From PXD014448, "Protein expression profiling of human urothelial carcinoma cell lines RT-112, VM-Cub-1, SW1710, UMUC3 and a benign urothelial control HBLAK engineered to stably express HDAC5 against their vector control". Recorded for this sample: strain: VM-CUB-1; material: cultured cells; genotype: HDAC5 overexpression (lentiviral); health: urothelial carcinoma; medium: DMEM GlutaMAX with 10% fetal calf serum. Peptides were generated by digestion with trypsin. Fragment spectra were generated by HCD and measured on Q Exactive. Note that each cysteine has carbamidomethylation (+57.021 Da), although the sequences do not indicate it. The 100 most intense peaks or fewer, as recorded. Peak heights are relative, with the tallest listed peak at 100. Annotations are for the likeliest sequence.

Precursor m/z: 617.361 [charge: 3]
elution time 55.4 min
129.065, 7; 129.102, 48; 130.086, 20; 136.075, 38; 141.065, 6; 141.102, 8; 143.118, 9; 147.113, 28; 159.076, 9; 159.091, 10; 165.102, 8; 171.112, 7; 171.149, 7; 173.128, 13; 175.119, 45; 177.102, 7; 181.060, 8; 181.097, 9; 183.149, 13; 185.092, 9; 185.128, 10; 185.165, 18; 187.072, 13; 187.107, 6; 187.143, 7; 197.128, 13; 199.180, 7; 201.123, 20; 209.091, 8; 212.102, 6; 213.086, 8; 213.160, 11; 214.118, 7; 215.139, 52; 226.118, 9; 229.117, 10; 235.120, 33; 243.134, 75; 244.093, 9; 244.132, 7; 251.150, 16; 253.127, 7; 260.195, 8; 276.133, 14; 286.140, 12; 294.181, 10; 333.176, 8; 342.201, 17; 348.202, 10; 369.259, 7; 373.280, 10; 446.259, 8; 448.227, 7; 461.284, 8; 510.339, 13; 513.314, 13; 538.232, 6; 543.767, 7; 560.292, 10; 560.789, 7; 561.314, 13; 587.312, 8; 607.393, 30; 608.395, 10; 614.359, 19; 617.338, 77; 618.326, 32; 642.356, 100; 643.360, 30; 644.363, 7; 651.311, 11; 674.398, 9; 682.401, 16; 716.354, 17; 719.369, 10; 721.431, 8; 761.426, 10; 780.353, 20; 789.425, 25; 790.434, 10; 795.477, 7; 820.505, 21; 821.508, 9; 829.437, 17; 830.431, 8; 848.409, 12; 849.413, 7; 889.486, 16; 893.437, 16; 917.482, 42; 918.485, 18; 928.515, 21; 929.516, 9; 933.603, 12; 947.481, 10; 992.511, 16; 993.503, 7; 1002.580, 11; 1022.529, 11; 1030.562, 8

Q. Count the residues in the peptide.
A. The peptide is 16 residues long.

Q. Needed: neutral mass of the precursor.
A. 1849.061 Da, found by subtracting 1.00728 from the m/z and multiplying the difference by 3.

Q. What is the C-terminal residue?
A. The residue is lysine (K).

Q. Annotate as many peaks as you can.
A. 129.102 y1-H2O+ | 130.086 y1-NH3+ | 147.113 y1+ | 187.143 y3++ | 260.195 y2+ | 348.202 internal PHL | 369.259 b3+ | 373.280 y3+ | 448.227 internal VNPH | 461.284 internal PHLL | 510.339 y4+ | 513.314 b5+ | 607.393 y5+ | 608.395 y5+ M+1 | 614.359 a6+ | 642.356 b6+ | 643.360 b6+ M+1 | 644.363 b6+ M+2 | 721.431 y6+ | 761.426 a7+ | 789.425 b7+ | 790.434 b7+ M+1 | 820.505 y7+ | 821.508 y7+ M+1 | 889.486 a8+ | 917.482 b8+ | 918.485 b8+ M+1 | 1030.562 b9+

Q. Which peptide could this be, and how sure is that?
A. RVLSGEFQIVNPHLLK (99%)
Likely interfering peptide: ADVVESWIGEK (2+), giving 187.072 b2+ | 286.140 b3+ | 333.176 y3+ | 446.259 y4+ | 719.369 y6+ | 848.409 y7+ | 947.481 y8+